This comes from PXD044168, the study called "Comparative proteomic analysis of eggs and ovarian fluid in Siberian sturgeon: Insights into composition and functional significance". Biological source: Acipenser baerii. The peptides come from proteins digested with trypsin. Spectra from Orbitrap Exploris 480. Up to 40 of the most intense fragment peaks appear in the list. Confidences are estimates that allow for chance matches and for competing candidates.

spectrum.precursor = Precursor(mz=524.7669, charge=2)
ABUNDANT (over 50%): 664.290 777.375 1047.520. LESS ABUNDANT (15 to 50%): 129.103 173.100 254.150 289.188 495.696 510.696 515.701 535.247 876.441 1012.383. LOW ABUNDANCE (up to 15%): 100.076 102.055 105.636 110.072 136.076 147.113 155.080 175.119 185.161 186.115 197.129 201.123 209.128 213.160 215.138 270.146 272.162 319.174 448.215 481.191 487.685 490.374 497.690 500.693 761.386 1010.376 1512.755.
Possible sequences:
1) ATVLESEGSR [secure]
Modified residues: none | Formula: C42H73N13O18 | Theoretical neutral mass: 1047.5197 Da | Precursor error: -0.4 ppm | Matched intensity: 49% | Bonds covered: 7 of 9 | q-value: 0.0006 | From protein: Stomatin-like protein 2, mitochondrial (Stoml2, A0AAD8GM51) | Location: 206-215 | Observed mass: 1047.519 Da
Identified fragments: 777.38 y7 | 664.29 y6 | 254.15 b3-H2O | 876.44 y8 | 535.25 y5 | 201.12 int. TV | 272.16 b3 | 155.08 b2-H2O | 175.12 y1 | 102.06 immonium E | 319.17 y3 | 448.22 y4 | 213.16 int. VL